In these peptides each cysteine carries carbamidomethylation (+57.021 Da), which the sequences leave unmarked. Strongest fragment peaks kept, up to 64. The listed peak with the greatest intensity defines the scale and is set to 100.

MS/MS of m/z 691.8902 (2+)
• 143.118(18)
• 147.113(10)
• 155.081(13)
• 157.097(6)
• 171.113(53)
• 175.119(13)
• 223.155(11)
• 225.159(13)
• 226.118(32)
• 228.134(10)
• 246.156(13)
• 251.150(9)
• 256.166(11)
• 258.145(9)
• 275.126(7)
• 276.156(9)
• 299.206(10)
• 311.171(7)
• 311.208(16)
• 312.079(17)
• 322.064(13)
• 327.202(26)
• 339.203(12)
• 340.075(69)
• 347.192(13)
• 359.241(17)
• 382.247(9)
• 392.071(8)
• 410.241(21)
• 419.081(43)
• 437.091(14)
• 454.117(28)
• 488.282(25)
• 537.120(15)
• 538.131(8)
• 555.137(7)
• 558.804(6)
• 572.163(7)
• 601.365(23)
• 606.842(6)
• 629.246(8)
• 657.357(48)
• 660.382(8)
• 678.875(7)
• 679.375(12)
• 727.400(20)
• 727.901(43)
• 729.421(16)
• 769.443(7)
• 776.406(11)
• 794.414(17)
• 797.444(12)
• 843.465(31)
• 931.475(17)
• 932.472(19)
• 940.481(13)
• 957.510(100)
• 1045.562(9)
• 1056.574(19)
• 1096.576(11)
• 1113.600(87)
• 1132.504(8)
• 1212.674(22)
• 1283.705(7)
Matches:
  VAVGVNNQLELAR (0.99)
PTMs: none
Formula: C59H103N19O19
From protein: Bifunctional protein GlmU (glmU, Q6MHV9)
Residues: 217-229
Organism: Bdellovibrio bacteriovorus
Residues whose order the peaks leave open: none
Ion assignments:
ion	m/z
y1	175.119
y2	246.156
y3	359.241
y4	488.282
y5	601.365
y6	729.421
y7	843.465
y8	957.510
y9	1056.574
y10	1113.600
y11	1212.674
y11 2+	606.842
y12	1283.705
b2	171.113
b4	327.202
y8-NH3	940.481
y10-NH3	1096.576
a2	143.118
a4	299.206
internal-VG	157.097
internal-AVG	228.134
internal-VGV	256.166

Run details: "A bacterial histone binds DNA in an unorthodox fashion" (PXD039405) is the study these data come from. Experimental condition: organism: Bdellovibrio bacteriovorus; material: cells; extract: whole cell extract; method: Q Exactive, HCD, 120 min gradient. Proteins were cut into peptides with trypsin. Fragmentation was carried out by HCD.